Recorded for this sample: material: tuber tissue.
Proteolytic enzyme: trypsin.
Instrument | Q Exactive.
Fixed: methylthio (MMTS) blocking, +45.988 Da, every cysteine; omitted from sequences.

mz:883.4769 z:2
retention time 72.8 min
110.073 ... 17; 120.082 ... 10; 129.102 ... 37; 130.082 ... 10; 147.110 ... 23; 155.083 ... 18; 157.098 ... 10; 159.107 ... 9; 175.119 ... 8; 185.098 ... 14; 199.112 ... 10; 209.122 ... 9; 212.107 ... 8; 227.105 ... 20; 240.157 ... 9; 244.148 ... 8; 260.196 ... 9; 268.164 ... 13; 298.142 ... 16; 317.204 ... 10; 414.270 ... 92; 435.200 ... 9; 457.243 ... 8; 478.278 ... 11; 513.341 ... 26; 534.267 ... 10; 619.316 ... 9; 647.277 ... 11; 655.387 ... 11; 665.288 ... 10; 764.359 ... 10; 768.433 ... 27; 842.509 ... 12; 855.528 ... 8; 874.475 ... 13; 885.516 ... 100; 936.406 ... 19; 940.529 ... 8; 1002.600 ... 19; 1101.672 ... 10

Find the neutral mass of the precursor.
Neutral mass: 1764.939 Da; formula: (m/z − 1.00728) × 2.

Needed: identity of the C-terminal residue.
That is lysine (K).

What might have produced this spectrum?
ETPEAHVFKVDVPGIK (0.99)

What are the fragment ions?
110.07 is imm. H; 120.08 is imm. F; 129.10 is y1-H2O; 260.20 is y2; 268.16 is internal PGI; 298.14 is internal PEA; 414.27 is y4; 435.20 is internal PEAH; 513.34 is y5; 534.27 is internal PEAHV; 647.28 is b6-H2O; 655.39 is y12^2; 665.29 is b6; 764.36 is b7; 768.43 is y14^2; 855.53 is y8; 874.48 is precursor-H2O^2; 1002.60 is y9; 1101.67 is y10

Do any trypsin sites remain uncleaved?
Yes: after K9 (1 in all).

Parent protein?
SHSP domain-containing protein (KY290_036274, A0ABQ7TTZ9), residues 52 to 67; it is shared, with other genes numbering 6.

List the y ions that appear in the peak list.
y2, y4, y5, y8, y9, y10, y12 and y14.

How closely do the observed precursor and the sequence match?
Compared with the calculated m/z (883.4778), the error amounts to -1.0 ppm.